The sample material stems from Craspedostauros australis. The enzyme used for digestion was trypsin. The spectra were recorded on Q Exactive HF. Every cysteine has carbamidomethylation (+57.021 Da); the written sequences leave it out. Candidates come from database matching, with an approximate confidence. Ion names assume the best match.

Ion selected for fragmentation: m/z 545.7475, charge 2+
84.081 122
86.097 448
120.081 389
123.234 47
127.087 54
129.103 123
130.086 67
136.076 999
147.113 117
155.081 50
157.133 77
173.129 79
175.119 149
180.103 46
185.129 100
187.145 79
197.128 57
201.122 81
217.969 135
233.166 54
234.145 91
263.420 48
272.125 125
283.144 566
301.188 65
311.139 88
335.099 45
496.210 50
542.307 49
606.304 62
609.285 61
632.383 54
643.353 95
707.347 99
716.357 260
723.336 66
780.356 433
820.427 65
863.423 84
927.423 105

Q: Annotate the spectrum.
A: immonium Y (136.076), a2 (283.144), immonium L/I (86.097), y7 (780.356), immonium F (120.081), y7-CH4SO (716.357), y1-H2O (129.103), immonium K-NH3 (84.081), y1 (147.113), y8 (927.423), y2 (234.145), b2 (311.139), y8-CH4SO (863.423), y1-NH3 (130.086), y6 (723.336), y4 (496.210)

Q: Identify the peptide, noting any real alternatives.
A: YFGNLM(ox)DSK (near certain)

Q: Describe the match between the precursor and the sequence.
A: The calculated m/z is 545.7473, so the error is +0.3 ppm.